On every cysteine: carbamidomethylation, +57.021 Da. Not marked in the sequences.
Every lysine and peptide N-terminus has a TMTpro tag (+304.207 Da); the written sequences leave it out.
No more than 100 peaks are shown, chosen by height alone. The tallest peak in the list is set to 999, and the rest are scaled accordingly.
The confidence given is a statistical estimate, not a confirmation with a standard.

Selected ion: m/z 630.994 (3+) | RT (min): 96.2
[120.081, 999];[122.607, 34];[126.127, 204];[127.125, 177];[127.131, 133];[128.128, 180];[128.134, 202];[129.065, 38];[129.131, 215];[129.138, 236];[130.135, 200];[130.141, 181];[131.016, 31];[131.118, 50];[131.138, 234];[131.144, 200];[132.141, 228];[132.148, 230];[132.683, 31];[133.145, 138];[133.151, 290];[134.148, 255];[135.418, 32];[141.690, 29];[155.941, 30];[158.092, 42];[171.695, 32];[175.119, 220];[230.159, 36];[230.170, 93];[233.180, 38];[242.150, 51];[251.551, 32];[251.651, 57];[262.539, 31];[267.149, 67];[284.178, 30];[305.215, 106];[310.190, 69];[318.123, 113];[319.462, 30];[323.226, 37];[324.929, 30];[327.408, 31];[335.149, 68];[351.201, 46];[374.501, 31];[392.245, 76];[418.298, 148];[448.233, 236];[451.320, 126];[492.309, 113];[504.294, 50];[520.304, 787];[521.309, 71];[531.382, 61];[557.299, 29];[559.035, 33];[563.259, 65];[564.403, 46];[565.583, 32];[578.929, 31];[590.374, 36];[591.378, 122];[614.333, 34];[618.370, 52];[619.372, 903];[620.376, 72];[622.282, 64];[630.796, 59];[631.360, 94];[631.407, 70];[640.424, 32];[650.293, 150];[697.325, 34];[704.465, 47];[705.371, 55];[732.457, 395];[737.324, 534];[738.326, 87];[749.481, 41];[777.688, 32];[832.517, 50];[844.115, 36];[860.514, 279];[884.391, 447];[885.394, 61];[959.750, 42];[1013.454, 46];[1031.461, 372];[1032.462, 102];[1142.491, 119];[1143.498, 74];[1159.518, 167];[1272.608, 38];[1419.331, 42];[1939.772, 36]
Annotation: 175.119 = y1; 335.149 = y2; 448.233 = y3; 563.259 = y4; 650.293 = y5; 737.324 = y6; 884.391 = y7; 1031.461 = y8; 1159.518 = y9; 1272.608 = y10; 392.245 = b1; 520.304 = b2; 619.372 = b3; 732.457 = b4; 860.514 = b5; 158.092 = y1-17; 318.123 = y2-17; 1013.454 = y8-18; 1142.491 = y9-17; 492.309 = a2; 591.378 = a3; 704.465 = a4; 832.517 = a5; 242.150 = int LQ; 120.081 = imm(F); 305.215 = intact tag; 126.127 = reporter; 127.125 = reporter; 127.131 = reporter; 128.128 = reporter; 128.134 = reporter; 129.131 = reporter; 129.138 = reporter; 130.135 = reporter; 130.141 = reporter; 131.138 = reporter; 131.144 = reporter; 132.141 = reporter; 132.148 = reporter; 133.145 = reporter; 133.151 = reporter; 134.148 = reporter; 521.309 = b2+i; 620.376 = b3+i; 738.326 = y6+i; 885.394 = y7+i; 1032.462 = y8+i; 1143.498 = y9-17+i
Match: SQVLQFFSSDICR
Confidence: 0.99
Explained intensity: 82%
Cleavages seen: 12 of 12
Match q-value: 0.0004
Protein: Platelet glycoprotein 4 (CD36, P16671)
Organism: Homo sapiens
Neutral mass: 1889.960 Da
Order not fixed by the main ion series: none

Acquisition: The biological material was derived from Homo sapiens. Proteins were digested with trypsin. Which instrument and fragmentation? Orbitrap Exploris 480 and HCD.